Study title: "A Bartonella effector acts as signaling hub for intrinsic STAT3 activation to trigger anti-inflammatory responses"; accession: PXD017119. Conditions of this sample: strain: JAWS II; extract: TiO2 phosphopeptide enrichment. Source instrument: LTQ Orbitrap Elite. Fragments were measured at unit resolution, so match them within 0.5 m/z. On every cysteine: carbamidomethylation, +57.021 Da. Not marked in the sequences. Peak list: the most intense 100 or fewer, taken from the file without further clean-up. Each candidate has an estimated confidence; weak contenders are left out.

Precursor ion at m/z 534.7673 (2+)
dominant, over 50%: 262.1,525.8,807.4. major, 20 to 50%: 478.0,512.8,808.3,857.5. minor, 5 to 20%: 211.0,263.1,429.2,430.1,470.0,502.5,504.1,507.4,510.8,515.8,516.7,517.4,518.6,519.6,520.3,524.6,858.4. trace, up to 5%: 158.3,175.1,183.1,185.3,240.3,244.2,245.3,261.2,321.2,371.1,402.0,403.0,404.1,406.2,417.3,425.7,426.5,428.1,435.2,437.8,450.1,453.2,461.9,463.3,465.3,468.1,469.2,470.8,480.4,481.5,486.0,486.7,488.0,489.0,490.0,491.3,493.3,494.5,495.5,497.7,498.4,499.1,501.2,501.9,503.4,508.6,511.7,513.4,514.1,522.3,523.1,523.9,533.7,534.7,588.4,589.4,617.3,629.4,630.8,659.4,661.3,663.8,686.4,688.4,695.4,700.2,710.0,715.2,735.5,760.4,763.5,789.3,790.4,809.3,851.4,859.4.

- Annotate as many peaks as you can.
    478.0 y7^2
  211.0 b2
  480.4 b4
  491.3 y4-98
  760.4 y6-98
  857.5 y7-98
  429.2 y7-98^2
  463.3 b4-17
  183.1 a2
  525.8 parent-18^2

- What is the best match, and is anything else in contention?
  LPRLT[Phospho]M[Oxidation]NK
Assignment confidence: 95%

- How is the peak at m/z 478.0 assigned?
  The peak at m/z 478.0 is assigned to y7^2, which represents the last 7 residues (PRLTMNK), charge 2+.

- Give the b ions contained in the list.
  b2 and b4.

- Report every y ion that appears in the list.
  y7.